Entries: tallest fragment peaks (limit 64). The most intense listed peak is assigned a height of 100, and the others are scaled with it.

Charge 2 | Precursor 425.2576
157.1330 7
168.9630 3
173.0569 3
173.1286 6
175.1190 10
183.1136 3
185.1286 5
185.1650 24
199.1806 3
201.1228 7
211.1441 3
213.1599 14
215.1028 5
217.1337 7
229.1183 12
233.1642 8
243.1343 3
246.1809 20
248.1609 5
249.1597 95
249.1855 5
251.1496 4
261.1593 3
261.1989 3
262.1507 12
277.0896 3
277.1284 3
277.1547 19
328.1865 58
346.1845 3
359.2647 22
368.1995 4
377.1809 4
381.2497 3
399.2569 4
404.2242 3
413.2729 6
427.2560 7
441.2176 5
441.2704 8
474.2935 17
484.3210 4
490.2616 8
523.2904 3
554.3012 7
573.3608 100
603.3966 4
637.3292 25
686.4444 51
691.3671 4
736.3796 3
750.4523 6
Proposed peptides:
1. YLVDLVK [99%]
Molecular formula: C41H68N8O11; Monoisotopic mass: 848.5008 Da; Backbone bonds with an ion: 5 of 6; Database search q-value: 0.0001; Protein: Uroporphyrinogen decarboxylase (hemE, O66667); Residues: 327-333; Organism: Aquifex aeolicus; Observed mass: 848.501 Da; Order not shown by the fragments: V6-K7
Peak identities: 246.1809 y2, 359.2647 y3, 474.2935 y4, 573.3608 y5, 686.4444 y6, 277.1547 b2, 249.1597 a2, 185.1650 internal LV-28, 201.1228 internal DL-28, 213.1599 internal LV, 215.1028 internal VD, 229.1183 internal DL, 328.1865 internal LVD, 427.2560 internal VDLV, 441.2704 internal LVDL

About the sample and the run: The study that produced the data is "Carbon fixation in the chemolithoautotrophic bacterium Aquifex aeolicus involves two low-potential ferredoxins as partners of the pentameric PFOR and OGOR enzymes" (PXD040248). The sample is from Aquifex aeolicus. Sample details: strain: VF5; material: cells; medium: SME mineral medium with thiosulfate under H2/CO2; time: late exponential phase; extract: total protein extract (5% SDS), S-Trap digestion. The proteins underwent trypsin digestion. Mass spectrometer Q Exactive, fragmentation HCD.